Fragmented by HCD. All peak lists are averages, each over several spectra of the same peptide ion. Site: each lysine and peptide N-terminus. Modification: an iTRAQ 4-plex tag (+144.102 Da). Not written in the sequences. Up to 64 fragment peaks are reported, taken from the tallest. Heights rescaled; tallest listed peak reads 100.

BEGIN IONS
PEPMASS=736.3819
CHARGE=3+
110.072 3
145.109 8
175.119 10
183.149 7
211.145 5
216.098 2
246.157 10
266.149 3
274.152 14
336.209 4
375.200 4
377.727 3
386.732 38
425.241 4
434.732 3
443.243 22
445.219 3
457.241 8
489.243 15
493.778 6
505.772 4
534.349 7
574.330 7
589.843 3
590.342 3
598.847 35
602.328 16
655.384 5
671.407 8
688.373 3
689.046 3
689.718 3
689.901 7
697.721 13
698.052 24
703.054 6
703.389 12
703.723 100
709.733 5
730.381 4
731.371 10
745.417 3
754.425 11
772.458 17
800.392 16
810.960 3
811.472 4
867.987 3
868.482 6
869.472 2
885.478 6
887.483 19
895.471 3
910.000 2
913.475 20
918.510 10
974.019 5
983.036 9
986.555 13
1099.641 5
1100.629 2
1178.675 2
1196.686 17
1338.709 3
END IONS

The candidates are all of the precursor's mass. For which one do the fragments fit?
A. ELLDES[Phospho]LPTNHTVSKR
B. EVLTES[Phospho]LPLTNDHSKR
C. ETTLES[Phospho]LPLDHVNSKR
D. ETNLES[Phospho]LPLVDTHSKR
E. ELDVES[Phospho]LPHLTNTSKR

Answer: D
Matched ions (b and y): 3 for A, 5 for B, 4 for C, 18 for D and 5 for E.

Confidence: high
What each peak is: [(110.07, "imm(H)"), (145.11, "cleaved tag"), (175.12, "y1"), (183.15, "internal LP-CO"), (211.15, "internal LP"), (216.10, "internal TN"), (246.16, "a1"), (274.15, "b1"), (336.21, "y4++"), (375.20, "b2"), (377.73, "y5-H2O++"), (386.73, "y5++"), (425.24, "internal PLVD"), (489.24, "b3"), (493.78, "y7++"), (534.35, "y3"), (574.33, "a4"), (589.84, "y9-H2O++"), (590.34, "y9-H2O++ M+1"), (598.85, "y9++"), (602.33, "b4"), (655.38, "y10++"), (671.41, "y4"), (689.90, "y11-H3PO4++"), (703.72, "precursor-H3PO4+++"), (730.38, "precursor-H2O+++"), (731.37, "b5"), (772.46, "y5"), (800.39, "b6-H3PO4"), (810.96, "y13-H3PO4++"), (811.47, "y13-H3PO4++ M+1"), (867.99, "y14-H3PO4++"), (868.48, "y14-H3PO4++ M+1"), (869.47, "y6-H2O"), (887.48, "y6"), (913.48, "b7-H3PO4"), (918.51, "y15-H3PO4++"), (986.56, "y7"), (1099.64, "y8"), (1100.63, "y8 M+1"), (1178.68, "y9-H2O"), (1196.69, "y9")]